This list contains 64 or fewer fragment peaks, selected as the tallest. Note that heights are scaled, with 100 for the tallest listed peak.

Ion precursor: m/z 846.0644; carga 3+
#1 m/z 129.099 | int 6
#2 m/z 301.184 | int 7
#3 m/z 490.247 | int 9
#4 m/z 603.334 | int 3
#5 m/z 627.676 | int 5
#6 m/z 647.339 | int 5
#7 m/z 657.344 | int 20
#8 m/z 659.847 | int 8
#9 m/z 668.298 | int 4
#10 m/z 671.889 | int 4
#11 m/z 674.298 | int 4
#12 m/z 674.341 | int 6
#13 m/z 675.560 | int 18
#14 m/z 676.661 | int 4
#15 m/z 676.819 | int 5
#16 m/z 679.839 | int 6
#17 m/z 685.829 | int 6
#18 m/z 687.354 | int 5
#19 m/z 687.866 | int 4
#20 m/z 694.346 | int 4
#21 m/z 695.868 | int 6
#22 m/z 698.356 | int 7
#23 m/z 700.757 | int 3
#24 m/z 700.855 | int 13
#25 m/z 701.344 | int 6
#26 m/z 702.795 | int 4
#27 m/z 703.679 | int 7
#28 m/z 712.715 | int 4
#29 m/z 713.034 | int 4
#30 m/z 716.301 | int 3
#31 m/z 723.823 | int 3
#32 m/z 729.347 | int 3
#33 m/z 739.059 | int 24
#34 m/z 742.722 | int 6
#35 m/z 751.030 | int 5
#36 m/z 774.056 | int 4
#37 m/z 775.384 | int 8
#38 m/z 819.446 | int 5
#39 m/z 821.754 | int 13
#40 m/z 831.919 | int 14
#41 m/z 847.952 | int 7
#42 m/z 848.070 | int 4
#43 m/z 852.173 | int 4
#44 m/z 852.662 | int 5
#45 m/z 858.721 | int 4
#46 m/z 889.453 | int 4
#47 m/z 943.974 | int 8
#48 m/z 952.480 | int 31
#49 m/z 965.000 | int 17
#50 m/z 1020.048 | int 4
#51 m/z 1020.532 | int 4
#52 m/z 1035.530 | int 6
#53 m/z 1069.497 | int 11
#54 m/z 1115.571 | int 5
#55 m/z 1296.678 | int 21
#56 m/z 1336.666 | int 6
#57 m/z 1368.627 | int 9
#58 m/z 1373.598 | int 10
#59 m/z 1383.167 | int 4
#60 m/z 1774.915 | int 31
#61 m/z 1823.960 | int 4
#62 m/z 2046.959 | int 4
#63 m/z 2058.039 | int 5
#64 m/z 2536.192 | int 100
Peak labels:
y4 490.247
y5 603.334
y9 1069.497
b13 1368.627
b19 2046.959
prec 2536.192
Peptide call: QEHLSALMSDQAGVSSEYIPSMR, probability 60% or another sequence or form, probability 40%
Observed mass: 2535.171 Da

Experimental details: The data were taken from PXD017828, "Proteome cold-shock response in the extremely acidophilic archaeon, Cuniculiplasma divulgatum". Derived from Cuniculiplasma divulgatum. Experimental condition: strain: S5 (JCM 30642T); material: cells; medium: modified DSMZ medium 88. Protein cleavage by trypsin.